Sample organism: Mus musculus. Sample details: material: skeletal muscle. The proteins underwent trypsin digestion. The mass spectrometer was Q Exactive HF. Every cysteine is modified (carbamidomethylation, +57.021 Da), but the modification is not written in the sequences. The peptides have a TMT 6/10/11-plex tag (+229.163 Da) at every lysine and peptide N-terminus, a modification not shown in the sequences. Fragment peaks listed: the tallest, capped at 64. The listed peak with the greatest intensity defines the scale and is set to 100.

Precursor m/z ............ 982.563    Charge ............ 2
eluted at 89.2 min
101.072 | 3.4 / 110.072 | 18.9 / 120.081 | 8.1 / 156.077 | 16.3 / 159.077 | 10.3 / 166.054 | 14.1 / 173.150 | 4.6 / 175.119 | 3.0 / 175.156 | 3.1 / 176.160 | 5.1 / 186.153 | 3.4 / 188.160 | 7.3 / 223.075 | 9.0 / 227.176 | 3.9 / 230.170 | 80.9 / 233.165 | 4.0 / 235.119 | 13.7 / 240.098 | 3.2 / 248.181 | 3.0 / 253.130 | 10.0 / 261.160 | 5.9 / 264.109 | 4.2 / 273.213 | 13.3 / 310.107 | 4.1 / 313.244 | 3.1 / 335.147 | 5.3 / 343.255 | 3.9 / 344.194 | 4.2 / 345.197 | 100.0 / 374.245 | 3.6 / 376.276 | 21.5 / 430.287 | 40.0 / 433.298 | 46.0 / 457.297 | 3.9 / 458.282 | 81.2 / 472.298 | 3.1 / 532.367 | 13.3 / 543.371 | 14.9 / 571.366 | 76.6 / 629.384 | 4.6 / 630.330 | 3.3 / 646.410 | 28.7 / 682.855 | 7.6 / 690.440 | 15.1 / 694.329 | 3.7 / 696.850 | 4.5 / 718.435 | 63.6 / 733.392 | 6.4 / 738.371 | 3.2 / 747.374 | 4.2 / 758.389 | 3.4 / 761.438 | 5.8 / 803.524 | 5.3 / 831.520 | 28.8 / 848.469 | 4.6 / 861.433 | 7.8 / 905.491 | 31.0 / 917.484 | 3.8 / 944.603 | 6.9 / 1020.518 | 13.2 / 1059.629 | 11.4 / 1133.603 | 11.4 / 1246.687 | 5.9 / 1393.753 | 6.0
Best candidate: DIIFLLDGSDNVGK
Estimated probability: 99%
Formula: C83[13C]8H148N18[15N]2O27
Theoretical neutral mass: 1963.1032 Da
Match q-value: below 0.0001
Annotated peaks: 120.08 imm F, 227.18 int II, 230.17 cleaved tag, 233.17 int IF-28, 261.16 int IF, 345.20 b(1), 374.25 int IIF, 376.28 y(1), 430.29 a(2), 433.30 y(2), 458.28 b(2), 532.37 y(3), 543.37 a(3), 571.37 b(3), 629.38 y(4)-17, 646.41 y(4), 690.44 a(4), 718.44 b(4), 761.44 y(5), 803.52 a(5), 831.52 b(5), 848.47 y(6), 905.49 y(7), 944.60 b(6), 1020.52 y(8), 1059.63 b(7), 1133.60 y(9), 1246.69 y(10), 1393.75 y(11)